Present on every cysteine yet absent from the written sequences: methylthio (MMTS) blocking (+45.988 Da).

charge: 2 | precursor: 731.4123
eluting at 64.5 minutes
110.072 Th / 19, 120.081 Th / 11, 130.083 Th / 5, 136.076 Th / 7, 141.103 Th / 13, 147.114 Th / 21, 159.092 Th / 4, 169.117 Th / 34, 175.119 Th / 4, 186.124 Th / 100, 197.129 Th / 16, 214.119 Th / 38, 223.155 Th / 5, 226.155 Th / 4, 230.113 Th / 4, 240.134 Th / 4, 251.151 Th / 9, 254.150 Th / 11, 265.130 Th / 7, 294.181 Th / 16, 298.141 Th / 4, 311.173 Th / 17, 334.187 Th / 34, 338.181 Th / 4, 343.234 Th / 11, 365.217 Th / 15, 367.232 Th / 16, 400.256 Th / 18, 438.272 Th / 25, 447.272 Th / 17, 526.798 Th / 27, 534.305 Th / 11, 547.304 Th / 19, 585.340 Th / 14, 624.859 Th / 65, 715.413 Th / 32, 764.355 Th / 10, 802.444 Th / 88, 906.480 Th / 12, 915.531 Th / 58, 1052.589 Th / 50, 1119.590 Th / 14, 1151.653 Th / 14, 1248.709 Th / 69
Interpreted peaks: 147.11 = y_1 | 343.23 = y_3 | 400.26 = y_4 | 715.41 = y_7 | 802.44 = y_8 | 915.53 = y_9 | 1052.59 = y_10 | 526.80 = y_10^2 | 1151.65 = y_11 | 1248.71 = y_12 | 624.86 = y_12^2 | 214.12 = b_2 | 311.17 = b_3 | 547.30 = b_5 | 1119.59 = b_11 | 186.12 = a_2 | 197.13 = int VP | 223.16 = int HI-CO | 251.15 = int HI | 254.15 = int GPV | 334.19 = int PVH | 338.18 = int HIS | 447.27 = int PVHI | 534.31 = int PVHIS | 110.07 = imm(H) | 120.08 = imm(F)
Sequence: NVPVHISPAFGPVK (prob. 0.99)
Modifications: none; Elemental formula: C69H108N18O17

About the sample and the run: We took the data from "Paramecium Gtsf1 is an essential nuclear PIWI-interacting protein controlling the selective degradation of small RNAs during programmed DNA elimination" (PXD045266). Species of origin: Paramecium triaurelia. Experimental condition: strain: 51; material: whole cells; time: about 1.5 h before onset of autogamy; extract: anti-FLAG immunoprecipitation. Proteolysis: trypsin. The instrument used was LTQ Orbitrap Elite.